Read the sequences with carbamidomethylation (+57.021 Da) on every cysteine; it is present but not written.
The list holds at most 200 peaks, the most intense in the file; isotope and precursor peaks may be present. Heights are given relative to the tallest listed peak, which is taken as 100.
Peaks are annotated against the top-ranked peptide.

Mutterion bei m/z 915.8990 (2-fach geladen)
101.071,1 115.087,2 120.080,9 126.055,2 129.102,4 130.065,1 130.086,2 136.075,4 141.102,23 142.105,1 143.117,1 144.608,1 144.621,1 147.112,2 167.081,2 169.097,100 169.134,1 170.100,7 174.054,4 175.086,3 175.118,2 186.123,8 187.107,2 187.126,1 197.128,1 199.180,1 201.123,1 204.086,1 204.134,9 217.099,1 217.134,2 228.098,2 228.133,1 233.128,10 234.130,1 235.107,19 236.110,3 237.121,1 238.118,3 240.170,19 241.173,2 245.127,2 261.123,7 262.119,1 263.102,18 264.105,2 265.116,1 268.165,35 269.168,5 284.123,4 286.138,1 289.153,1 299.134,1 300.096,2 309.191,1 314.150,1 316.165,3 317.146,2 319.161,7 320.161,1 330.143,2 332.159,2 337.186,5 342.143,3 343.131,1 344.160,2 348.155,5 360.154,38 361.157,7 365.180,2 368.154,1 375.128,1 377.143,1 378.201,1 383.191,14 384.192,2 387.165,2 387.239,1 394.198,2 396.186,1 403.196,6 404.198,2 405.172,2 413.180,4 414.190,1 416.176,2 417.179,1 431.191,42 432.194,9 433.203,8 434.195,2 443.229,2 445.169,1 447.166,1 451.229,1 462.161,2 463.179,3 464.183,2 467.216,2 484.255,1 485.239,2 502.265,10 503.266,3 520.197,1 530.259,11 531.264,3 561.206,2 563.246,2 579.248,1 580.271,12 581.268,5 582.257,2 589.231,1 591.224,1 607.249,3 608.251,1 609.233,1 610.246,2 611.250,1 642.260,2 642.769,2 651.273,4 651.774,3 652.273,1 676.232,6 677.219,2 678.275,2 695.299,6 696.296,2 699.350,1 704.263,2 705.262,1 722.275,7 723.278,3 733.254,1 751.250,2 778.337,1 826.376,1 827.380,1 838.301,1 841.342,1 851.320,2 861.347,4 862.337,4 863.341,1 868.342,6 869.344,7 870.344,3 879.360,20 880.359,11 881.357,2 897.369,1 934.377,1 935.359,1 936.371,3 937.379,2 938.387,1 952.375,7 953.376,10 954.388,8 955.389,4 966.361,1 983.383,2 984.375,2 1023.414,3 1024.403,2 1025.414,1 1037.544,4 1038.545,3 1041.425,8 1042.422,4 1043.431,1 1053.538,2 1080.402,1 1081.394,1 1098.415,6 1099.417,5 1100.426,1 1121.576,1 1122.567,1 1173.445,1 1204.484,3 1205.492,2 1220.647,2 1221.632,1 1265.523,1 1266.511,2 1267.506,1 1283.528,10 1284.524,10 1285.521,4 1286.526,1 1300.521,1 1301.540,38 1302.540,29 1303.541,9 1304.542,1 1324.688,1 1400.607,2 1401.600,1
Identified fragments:
y1 +K: 147.112
y2 +G: 204.134
y3 +D: 319.161
y4 +N: 433.203
y5 +F: 580.271
y6 +D: 695.299
y7 +W[Oxidation]: 897.369
y9 +SG: 1041.425
y10 +Y: 1204.484
y11 +P: 1301.540
y11++: 651.273
y12 +V: 1400.607
b2 +DF: 263.102
b3 +P: 360.154
b4 +A: 431.191
b5 +V: 530.259
y1-H2O: 129.102
y1-NH3: 130.086
y2-H2O: 186.123
y2-NH3: 187.107
y4-NH3: 416.176
y5-NH3: 563.246
y6-NH3: 678.275
y7-H2O: 879.360
y9-H2O: 1023.414
y9-NH3: 1024.403
y11-H2O: 1283.528
y11-NH3: 1284.524
b3-H2O: 342.143
b4-H2O: 413.180
a2: 235.107
a3: 332.159
a4: 403.196
a5: 502.265
internal PA-CO: 141.102
internal PA: 169.097
internal VP-CO: 169.134
internal VP: 197.128
internal FP-CO: 217.134
internal PY-CO: 233.128
internal FP: 245.127
internal PY: 261.123
internal FN: 262.119
internal PAV: 268.165
internal FPA: 316.165
internal PYS-H2O: 330.143
internal PYS: 348.155
internal GW[Oxidation]D: 375.128
internal DFN: 377.143
internal PYSG: 405.172
internal SGW[Oxidation]D: 462.161
internal PYSGW[Oxidation]: 607.249
internal PYSGW[Oxidation]D: 722.275
Imm-F: 120.080
Imm-Y: 136.075
internal PA-CO M+1: 142.105
internal PA M+1: 170.100
y2-H2O M+1: 187.126
internal PY-CO M+1: 234.130
a2 M+1: 236.110
b2 M+1: 264.105
internal PAV M+1: 269.168
y3 M+1: 320.161
b3 M+1: 361.157
a4 M+1: 404.198
y4-NH3 M+1: 417.179
b4 M+1: 432.194
a5 M+1: 503.266
b5 M+1: 531.264
internal PYSGW[Oxidation] M+1: 608.251
y11++ M+1: 651.774
y11++ M+2: 652.273
internal PYSGW[Oxidation]D M+1: 723.278
y7-H2O M+1: 880.359
y7-H2O M+2: 881.357
y9-NH3 M+1: 1025.414
y9 M+1: 1042.422
y9 M+2: 1043.431
y10 M+1: 1205.492
y11-NH3 M+1: 1285.521
y11-NH3 M+2: 1286.526
y11 M+1: 1302.540
y11 M+2: 1303.541
y11 M+3: 1304.542
y12 M+1: 1401.600
Likeliest peptide: DFPAVPYSGW[Oxidation]DFNDGK
Est. probability: 90%
PTMs: oxidation on W10; Molecular formula: C85H111N19O27; Theoretical neutral mass: 1829.7897 Da; Explained intensity: 71%; Order not shown by the fragments: D1-F2, S8-G9

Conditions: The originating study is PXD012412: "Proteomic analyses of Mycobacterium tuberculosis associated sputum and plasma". Species listed for the study: Mycobacterium tuberculosis and Homo sapiens. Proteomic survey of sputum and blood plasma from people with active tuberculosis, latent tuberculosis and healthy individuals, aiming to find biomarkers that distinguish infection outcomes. Conditions of this sample: extract: FASP tryptic digest. For digestion, trypsin was used. Spectra were recorded on Q Exactive using HCD fragmentation.